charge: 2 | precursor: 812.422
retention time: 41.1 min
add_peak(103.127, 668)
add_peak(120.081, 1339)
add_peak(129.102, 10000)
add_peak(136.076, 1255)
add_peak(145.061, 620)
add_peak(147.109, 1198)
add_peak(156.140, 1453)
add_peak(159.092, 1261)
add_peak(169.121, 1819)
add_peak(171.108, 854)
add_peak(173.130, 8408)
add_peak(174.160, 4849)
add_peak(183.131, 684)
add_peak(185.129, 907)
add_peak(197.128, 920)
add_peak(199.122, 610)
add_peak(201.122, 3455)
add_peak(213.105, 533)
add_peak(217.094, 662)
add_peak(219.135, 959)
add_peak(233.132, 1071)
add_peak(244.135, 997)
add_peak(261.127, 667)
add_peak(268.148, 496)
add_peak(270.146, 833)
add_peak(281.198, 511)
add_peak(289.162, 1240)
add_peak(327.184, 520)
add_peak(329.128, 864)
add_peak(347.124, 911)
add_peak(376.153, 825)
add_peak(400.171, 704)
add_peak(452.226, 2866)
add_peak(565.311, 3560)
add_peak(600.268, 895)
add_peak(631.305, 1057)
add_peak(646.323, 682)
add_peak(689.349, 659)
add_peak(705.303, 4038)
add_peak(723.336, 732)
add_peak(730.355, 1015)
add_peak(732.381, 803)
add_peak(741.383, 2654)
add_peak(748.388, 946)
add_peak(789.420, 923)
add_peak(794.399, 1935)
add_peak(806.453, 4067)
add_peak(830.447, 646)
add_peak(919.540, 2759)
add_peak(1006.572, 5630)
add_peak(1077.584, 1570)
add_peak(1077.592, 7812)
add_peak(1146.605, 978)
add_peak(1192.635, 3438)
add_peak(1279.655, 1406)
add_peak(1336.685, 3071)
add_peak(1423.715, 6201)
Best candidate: SISGSDASLQILYNR
Match probability: 99%
Modifications: none
Theoretical neutral mass: 1622.8264 Da
Share of listed intensity explained: 56%
Bonds covered: 11 of 14
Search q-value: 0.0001
Precursor neutral mass: 1622.829 Da
Residues the ladder does not order: S1-I2, Q10-I11, N14-R15
Fragment assignments: imm(Y) 136.08 | int. SG 145.06 | a2 173.13 | b2 201.12 | b3-H2O 270.15 | y2 289.16 | y3 452.23 | y4 565.31 | b7-H2O 600.27 | b8 705.30 | y6-NH3 789.42 | y6 806.45 | y7 919.54 | y8 1006.57 | y9 1077.59 | y10 1192.64 | y11 1279.66 | y12 1336.69 | y13 1423.72

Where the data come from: The protein sample was treated with trypsin for digestion.